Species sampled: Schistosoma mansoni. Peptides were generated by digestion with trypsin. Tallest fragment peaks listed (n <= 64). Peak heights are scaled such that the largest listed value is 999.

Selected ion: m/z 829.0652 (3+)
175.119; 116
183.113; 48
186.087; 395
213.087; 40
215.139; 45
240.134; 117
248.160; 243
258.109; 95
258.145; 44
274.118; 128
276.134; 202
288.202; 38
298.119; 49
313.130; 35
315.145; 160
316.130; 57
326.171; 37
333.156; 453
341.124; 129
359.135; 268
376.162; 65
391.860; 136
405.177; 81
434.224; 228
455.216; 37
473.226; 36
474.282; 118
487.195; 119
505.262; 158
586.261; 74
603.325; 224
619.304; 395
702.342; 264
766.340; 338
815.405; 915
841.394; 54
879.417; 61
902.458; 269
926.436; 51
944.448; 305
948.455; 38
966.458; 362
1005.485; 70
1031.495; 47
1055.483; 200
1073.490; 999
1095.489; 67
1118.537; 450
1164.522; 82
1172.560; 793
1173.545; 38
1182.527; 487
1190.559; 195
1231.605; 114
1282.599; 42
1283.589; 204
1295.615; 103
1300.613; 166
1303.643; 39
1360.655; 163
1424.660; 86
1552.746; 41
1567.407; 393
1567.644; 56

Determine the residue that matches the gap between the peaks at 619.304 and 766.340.
The residue matching the gap of 147.036 is methionine (M) with oxidation, residue mass 147.035.

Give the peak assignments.
* 248.160 = y2
* 434.224 = y4
* 505.262 = y5
* 619.304 = y6
* 766.340 = y7
* 879.417 = y8
* 966.458 = y9
* 1095.489 = y10
* 1182.527 = y11
* 1295.615 = y12
* 1424.660 = y13
* 1552.746 = y14
* 841.394 = y15++
* 948.455 = y17++
* 186.087 = b2
* 333.156 = b3
* 1190.559 = b10
* 1303.643 = b11
* 702.342 = y7-CH4SO
* 902.458 = y9-CH4SO
* 1031.495 = y10-CH4SO
* 1118.537 = y11-CH4SO
* 1164.522 = y11-H2O
* 1360.655 = y13-CH4SO
* 315.145 = b3-H2O
* 316.130 = b3-NH3
* 1172.560 = b10-H2O
* 1173.545 = b10-NH3
* 215.139 = int(TL)
* 240.134 = int(EK-H2O)
* 258.109 = int(QE)
* 258.145 = int(EK)
* 276.134 = int(FQ)
* 405.177 = int(FQE)
* 473.226 = int(ETLE)

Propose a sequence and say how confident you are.
NAFQETLEKELSESLM(+15.99)NAGETK
Probability correct: 0.99
Further peaks fit a co-eluting peptide: DGWQVEEPDEWLR, charge 2, m/z 829.88; its peaks: y1 175.119, y2 288.202, b3 359.135, y3 474.282, b4 487.195, b5 586.261, y4 603.325, y6 815.405, y7 944.448, y8 1073.490, y10 1300.613